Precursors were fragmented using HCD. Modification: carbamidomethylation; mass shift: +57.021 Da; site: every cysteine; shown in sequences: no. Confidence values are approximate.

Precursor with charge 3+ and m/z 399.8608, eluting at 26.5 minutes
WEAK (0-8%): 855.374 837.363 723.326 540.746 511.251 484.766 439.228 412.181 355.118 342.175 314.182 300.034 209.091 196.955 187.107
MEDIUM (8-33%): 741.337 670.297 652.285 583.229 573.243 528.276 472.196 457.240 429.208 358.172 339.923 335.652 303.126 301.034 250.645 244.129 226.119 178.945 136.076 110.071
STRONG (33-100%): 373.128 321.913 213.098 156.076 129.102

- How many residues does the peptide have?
  The peptide has 11 residues.

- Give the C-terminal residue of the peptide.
  Histidine, H.

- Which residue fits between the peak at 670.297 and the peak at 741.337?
  The observed gap, 71.040, agrees with the residue mass of alanine (A), 71.037.

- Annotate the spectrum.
  imm H at 110.071, y1 at 156.076, a2 at 187.107, y2 at 213.098, int(DK) at 244.129, int(KNA) at 314.182, y6++ at 335.652, y3-H2O at 355.118, int(DKN) at 358.172, y3 at 373.128, int(DKNA) at 429.208, b4-H2O at 439.228, b4 at 457.240, y4 at 472.196, b5-NH3 at 511.251, b5 at 528.276, y10-H2O++ at 540.746, y5 at 573.243, y6-H2O at 652.285, y6 at 670.297, y7-H2O at 723.326, y7 at 741.337, y8-H2O at 837.363, y8 at 855.374

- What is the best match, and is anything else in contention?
  1. VDKNAPTVCGH	99%

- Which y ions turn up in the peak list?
  y1, y2, y3, y4, y5, y6, y7 and y8.

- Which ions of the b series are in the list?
  b4 and b5.

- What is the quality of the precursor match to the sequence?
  -0.2 ppm, based on a calculated m/z of 399.8609.